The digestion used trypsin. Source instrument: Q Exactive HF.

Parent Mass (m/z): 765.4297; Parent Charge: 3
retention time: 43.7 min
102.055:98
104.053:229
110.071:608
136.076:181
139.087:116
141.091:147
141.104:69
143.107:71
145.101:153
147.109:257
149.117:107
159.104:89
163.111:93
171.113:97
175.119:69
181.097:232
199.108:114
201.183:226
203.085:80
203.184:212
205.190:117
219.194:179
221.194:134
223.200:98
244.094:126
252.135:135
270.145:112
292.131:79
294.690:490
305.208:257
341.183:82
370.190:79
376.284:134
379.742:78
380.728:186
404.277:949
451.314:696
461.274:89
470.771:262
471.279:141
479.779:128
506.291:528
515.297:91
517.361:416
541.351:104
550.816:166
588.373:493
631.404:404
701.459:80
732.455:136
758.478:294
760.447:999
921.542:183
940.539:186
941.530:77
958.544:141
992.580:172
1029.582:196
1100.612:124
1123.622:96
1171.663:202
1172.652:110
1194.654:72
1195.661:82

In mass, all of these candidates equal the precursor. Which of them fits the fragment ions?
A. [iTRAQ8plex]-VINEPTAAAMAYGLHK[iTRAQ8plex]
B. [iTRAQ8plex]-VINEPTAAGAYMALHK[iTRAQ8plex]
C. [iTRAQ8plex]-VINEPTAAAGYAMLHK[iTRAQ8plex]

A, peptide [iTRAQ8plex]-VINEPTAAAMAYGLHK[iTRAQ8plex].

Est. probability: 99%
Identified fragments: 451.314 y_1 | 588.373 y_2 | 294.690 y_2²⁺ | 701.459 y_3 | 758.478 y_4 | 379.742 y_4²⁺ | 921.542 y_5 | 461.274 y_5²⁺ | 992.580 y_6 | 1123.622 y_7 | 1194.654 y_8 | 404.277 b_1 | 517.361 b_2 | 631.404 b_3 | 760.447 b_4 | 958.544 b_6 | 1029.582 b_7 | 1100.612 b_8 | 1171.663 b_9 | 940.539 b_6-H2O | 376.284 a_1 | 732.455 a_4 | 171.113 internal GL | 181.097 internal PT-H2O | 199.108 internal PT | 203.085 internal AM | 244.094 internal NE | 252.135 internal PTA-H2O | 270.145 internal PTA | 102.055 imm. E | 104.053 imm. M | 110.071 imm. H | 136.076 imm. Y | 305.208 cleaved tag | 1195.661 y_8 13C